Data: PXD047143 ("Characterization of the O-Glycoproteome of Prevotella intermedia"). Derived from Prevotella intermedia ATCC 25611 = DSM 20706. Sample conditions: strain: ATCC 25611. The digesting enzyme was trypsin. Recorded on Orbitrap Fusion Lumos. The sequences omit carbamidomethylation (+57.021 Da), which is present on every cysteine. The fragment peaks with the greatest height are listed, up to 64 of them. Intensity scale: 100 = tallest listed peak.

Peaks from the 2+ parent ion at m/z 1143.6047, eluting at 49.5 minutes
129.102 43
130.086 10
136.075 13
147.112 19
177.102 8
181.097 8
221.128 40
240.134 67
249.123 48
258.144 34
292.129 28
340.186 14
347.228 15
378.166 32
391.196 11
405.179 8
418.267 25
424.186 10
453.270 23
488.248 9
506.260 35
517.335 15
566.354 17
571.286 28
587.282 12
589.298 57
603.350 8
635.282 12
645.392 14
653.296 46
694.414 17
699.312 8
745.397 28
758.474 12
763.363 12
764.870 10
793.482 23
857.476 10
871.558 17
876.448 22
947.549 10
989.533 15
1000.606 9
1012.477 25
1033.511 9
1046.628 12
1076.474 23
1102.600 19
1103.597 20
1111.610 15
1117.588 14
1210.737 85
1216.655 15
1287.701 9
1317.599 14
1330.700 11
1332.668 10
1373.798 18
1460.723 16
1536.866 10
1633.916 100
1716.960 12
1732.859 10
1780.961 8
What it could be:
- TFEKM[Oxidation]PYYPIELLQVATVK 0.99
Formula: C108H168N22O30S
Calculated mass: 2285.2017 Da
Error: -3.0 ppm
Share of listed intensity explained: 72%
Assigned peaks:
129.102 43 y1-H2O
130.086 10 y1-NH3
136.075 13 Imm-Y
147.112 19 y1
177.102 8 unassigned
181.097 8 unassigned
221.128 40 a2
240.134 67 internal EK-H2O
249.123 48 b2
258.144 34 internal EK
292.129 28 unassigned
340.186 14 internal PIE
347.228 15 y3
378.166 32 b3
391.196 11 unassigned
405.179 8 internal EKM[Oxidation]
418.267 25 y4
424.186 10 internal PYY
453.270 23 internal PIEL
488.248 9 b4-H2O
506.260 35 b4
517.335 15 y5
566.354 17 internal PIELL
571.286 28 unassigned
587.282 12 unassigned
589.298 57 b5-CH4SO
603.350 8 unassigned
635.282 12 b5-H2O
645.392 14 y6
653.296 46 b5
694.414 17 internal PIELLQ
699.312 8 unassigned
745.397 28 unassigned
758.474 12 y7
763.363 12 internal PYYPIE
764.870 10 b12++
793.482 23 unassigned
857.476 10 unassigned
871.558 17 y8
876.448 22 unassigned
947.549 10 unassigned
989.533 15 unassigned
1000.606 9 y9
1012.477 25 b8-CH4SO
1033.511 9 unassigned
1046.628 12 unassigned
1076.474 23 b8
1102.600 19 unassigned
1103.597 20 unassigned
1111.610 15 prec-CH4SO++
1117.588 14 unassigned
1210.737 85 y11
1216.655 15 unassigned
1287.701 9 unassigned
1317.599 14 unassigned
1330.700 11 unassigned
1332.668 10 unassigned
1373.798 18 y12
1460.723 16 unassigned
1536.866 10 y13
1633.916 100 y14
1716.960 12 y15-CH4SO
1732.859 10 unassigned
1780.961 8 y15